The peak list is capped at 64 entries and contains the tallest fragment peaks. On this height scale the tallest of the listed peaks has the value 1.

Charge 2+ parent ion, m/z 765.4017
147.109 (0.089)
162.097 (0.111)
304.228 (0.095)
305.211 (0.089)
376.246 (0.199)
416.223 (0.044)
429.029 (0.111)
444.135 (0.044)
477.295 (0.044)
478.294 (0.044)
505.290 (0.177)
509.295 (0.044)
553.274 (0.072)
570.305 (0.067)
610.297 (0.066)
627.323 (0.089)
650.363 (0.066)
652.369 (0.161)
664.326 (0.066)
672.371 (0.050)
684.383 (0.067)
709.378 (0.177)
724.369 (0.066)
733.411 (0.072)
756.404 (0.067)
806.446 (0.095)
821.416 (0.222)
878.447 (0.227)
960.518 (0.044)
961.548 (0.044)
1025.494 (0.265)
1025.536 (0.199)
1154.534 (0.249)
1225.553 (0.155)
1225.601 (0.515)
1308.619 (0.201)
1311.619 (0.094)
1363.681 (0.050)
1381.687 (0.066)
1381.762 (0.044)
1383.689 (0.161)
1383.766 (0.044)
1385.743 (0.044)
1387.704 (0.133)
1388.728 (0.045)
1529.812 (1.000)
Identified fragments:
878.45  y10
821.42  y9
376.25  b1
1025.54  y11
505.29  b2
709.38  b4
652.37  b3
806.45  b5
305.21  cleaved tag
627.32  y7
553.27  y6-NH3
570.31  y6
756.40  p-H2O²⁺
610.30  y7-NH3
724.37  y8
416.22  y4
477.30  a2
960.52  b7
ID: (+304.21)-AEFGPPGPGPGSR [0.99]
Elemental formula: C61[13C]7H104N19[15N]O20
Protein match: Peptidase M1 leukotriene A4 hydrolase/aminopeptidase C-terminal domain-containing protein (RNPEP, A0ABI7YND1)
Location: 45-57
Protein's organism: Felis catus
Observed mass: 1528.789 Da
Residues whose order the peaks leave open: P8-G9, P10-R13

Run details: The sample was taken from Felis catus. For digestion, trypsin was used. Data were collected on TripleTOF 5600.